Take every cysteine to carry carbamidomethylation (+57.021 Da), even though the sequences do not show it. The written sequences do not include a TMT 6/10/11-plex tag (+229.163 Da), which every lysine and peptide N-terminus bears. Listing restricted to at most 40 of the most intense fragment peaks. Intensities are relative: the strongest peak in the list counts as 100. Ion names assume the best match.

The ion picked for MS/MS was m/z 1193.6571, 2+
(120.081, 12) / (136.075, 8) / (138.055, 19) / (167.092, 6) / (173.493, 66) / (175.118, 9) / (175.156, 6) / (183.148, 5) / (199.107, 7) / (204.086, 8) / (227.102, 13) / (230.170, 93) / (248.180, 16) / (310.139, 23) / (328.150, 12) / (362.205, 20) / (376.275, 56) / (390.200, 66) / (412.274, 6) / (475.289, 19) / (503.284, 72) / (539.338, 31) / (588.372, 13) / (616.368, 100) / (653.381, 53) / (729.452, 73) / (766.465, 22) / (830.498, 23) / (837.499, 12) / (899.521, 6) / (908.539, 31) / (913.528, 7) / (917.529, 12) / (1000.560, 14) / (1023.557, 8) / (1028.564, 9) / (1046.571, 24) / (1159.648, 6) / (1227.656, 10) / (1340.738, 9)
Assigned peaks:
y1 376.275
y2 539.338
y3 653.381
y4 766.465
y5 837.499
y6 908.539
y7 1023.557
y9 1227.656
y10 1340.738
b1 390.200
b2 503.284
b3 616.368
b4 729.452
b5 830.498
b6 917.529
b7 1046.571
b8 1159.648
b6-H2O 899.521
b7-H2O 1028.564
a1 362.205
a2 475.289
a3 588.372
Imm-F 120.081
Imm-Y 136.075
tag ion 230.170
Sequence: CLLLTSELGFDAAINYK 99%
Molecular formula: C103[13C]8H178N22[15N]2O31S; Calculated monoisotopic mass: 2385.3020 Da; Intensity explained: 78%; Bonds covered: 15 of 16; Neutral mass: 2385.300 Da; Order not shown by the fragments: G9-F10

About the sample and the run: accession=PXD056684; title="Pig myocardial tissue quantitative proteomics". The specimen is from Sus scrofa domesticus. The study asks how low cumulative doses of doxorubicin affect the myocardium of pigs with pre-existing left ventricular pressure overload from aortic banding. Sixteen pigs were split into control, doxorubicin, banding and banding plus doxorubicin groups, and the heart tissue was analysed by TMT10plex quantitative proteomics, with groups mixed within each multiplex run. Recorded for this sample: strain: Large White; material: myocardial tissue. enzyme=trypsin. Acquired on Orbitrap Fusion with HCD.